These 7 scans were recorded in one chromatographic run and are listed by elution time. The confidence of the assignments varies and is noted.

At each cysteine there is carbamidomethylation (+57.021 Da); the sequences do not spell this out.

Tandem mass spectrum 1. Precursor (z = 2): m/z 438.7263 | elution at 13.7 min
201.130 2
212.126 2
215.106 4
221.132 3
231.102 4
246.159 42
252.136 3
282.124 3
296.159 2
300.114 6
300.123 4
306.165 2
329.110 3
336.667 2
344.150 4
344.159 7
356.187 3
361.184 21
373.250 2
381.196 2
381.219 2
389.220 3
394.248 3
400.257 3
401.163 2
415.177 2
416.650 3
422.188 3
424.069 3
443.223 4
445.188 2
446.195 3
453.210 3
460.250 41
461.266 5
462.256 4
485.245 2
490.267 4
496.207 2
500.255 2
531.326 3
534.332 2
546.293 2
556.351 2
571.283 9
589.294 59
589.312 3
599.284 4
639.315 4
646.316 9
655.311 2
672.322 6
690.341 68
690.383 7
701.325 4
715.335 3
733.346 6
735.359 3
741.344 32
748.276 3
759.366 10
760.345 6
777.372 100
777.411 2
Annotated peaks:
y2 246.159
y3 361.184
y4 460.250
y5 589.294
y6 690.341
y7 777.372
y3-NH3 344.159
y4-NH3 443.223
y5-H2O 571.283
y6-H2O 672.322
y6-H2O^2 336.667
y7-H2O 759.366
y7-NH3 760.345
Candidates:
1) VSTEVDAR (confident, 98%)

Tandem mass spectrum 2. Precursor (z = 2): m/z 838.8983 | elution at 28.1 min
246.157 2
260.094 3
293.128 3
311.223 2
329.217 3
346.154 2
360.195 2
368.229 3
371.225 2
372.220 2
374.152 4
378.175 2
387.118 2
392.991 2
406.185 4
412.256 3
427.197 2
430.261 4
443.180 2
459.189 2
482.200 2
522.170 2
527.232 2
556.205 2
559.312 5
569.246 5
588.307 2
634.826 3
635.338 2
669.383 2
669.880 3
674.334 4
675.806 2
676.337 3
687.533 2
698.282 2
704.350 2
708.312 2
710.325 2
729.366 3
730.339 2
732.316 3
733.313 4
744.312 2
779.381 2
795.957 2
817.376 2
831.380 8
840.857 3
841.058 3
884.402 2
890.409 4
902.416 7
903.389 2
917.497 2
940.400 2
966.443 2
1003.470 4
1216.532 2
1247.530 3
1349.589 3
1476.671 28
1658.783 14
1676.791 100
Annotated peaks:
y2 246.157
y3 406.185
y4 569.246
y5 732.316
y6 831.380
y7 902.416
y8 1003.470
y12 1476.671
Candidates:
1) SLRSDDTAVYYCAR (probable, 85%)

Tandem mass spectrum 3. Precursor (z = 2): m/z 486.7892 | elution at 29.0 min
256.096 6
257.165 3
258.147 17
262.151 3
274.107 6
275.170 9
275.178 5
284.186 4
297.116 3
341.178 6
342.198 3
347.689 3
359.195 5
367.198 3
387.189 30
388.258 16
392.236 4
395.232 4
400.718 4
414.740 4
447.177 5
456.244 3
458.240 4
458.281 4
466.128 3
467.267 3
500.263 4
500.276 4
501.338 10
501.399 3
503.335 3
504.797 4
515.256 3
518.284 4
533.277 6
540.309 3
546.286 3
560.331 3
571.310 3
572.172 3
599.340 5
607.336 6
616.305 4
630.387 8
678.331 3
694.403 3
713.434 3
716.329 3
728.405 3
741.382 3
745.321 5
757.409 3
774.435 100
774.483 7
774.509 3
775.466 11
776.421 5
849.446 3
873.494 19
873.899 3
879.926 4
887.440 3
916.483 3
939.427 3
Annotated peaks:
y2 275.170
y3 388.258
y4 501.338
y5 630.387
y7 774.435
y8 873.494
y2-NH3 258.147
y7-NH3 757.409
int GSEL 387.189
Candidates:
1) VVGSELIQK (probable, 95%)

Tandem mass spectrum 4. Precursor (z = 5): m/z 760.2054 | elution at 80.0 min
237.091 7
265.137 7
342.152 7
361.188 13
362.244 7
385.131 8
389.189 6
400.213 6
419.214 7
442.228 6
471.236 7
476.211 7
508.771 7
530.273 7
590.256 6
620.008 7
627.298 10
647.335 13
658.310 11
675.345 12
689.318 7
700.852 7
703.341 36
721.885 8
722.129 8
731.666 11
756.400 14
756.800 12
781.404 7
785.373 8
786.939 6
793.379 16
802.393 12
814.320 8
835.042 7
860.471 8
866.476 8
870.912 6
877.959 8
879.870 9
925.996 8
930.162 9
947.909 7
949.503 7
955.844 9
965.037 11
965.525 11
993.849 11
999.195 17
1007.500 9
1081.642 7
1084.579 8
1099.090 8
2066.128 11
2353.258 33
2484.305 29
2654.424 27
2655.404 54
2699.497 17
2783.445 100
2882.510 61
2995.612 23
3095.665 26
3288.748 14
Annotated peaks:
y14^2 786.939
y17^3 620.008
y18^2 965.037
y19 2066.128
y22 2353.258
y23 2484.305
y24^3 866.476
y25 2654.424
y26 2783.445
y27 2882.510
y28 2995.612
y28^3 999.195
b4 442.228
b6 703.341
b7-NH3 785.373
a6 675.345
prec-NH3^5 756.800
int NFV 361.188
int DNFV 476.211
Candidates:
1) VINDNFVIVEGLMSTVHAITATQKTVDGPSGKLWR (probable, 90%)

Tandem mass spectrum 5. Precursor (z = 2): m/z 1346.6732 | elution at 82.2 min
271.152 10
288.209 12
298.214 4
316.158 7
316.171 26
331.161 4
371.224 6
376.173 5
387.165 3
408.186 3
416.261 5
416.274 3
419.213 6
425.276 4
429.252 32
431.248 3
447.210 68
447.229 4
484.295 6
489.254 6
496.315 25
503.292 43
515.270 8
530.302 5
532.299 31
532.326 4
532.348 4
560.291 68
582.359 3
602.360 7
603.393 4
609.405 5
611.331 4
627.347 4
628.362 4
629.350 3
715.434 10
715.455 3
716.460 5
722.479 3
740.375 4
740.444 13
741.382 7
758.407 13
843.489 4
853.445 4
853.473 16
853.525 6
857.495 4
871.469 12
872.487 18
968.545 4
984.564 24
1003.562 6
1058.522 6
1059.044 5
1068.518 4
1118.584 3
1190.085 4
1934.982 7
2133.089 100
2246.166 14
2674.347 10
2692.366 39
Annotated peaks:
y2 288.209
y3 416.261
y4 503.292
y5 602.360
y6 715.455
y18 1934.982
y20 2133.089
y21 2246.166
b3 316.171
b4 447.210
b5 560.291
b7 758.407
b8 871.469
b9 984.564
y20-NH3^2 1058.522
b7-H2O 740.375
b8-H2O 853.473
a4 419.213
a5 532.299
a8 843.489
prec 2692.366
int IIA 298.214
int LMM 376.173
int LPTI 425.276
int LMML 489.254
int PTIIA 496.315
Candidates:
1) ALMMLPTIIADNAGYDSAELVSQLR (probable, 90%)

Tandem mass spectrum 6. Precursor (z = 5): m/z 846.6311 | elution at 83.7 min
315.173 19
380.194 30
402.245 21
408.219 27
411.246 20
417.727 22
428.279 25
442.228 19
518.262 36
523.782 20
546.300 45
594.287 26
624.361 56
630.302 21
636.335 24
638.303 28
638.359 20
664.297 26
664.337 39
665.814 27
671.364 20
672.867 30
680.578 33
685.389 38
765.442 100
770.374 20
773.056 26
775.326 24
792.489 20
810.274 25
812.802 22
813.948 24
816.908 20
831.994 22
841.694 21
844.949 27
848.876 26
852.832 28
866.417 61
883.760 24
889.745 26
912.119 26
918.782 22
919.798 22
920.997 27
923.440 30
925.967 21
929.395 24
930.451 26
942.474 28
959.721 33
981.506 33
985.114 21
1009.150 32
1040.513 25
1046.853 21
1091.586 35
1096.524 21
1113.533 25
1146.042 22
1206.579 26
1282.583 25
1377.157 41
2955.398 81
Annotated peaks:
y3 411.246
y7 765.442
y9 981.506
y10 1096.524
y11^2 630.302
y15^2 866.417
y23^2 1377.157
b5 664.337
b7^2 417.727
b10 1091.586
b10^2 546.300
b12^2 638.359
b32^3 1206.579
b13-H2O^2 672.867
Candidates:
1) KYSVWIGGSILASLSTFQQMWISKQEYDESGPSIVHR isolated at M+1 (probable, 90%)

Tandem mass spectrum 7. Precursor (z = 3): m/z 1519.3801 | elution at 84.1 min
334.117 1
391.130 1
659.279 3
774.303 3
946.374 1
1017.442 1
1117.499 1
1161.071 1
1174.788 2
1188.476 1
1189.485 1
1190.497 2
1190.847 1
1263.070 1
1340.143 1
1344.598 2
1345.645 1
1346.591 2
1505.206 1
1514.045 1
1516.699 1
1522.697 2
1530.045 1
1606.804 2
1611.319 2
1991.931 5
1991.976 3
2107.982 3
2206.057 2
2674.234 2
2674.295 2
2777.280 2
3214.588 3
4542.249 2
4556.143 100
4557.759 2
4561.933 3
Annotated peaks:
y17 1991.931
y19 2206.057
y23 2674.295
y28^2 1606.804
b6 659.279
b7 774.303
b10 1188.476
b12 1344.598
prec 4556.143
b10+i 1189.485
b10+2i 1190.497
Candidates:
1) EAMQQADDWLGVPQVITPEEIVDPNVDEHSVMTYLSQFPK (possible, 60%)

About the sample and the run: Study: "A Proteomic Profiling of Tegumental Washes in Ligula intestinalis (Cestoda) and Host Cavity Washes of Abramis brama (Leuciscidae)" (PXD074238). Recorded for this sample: extract: PBS wash with protease inhibitors. Digestion protease: trypsin. Instrument: timsTOF Pro.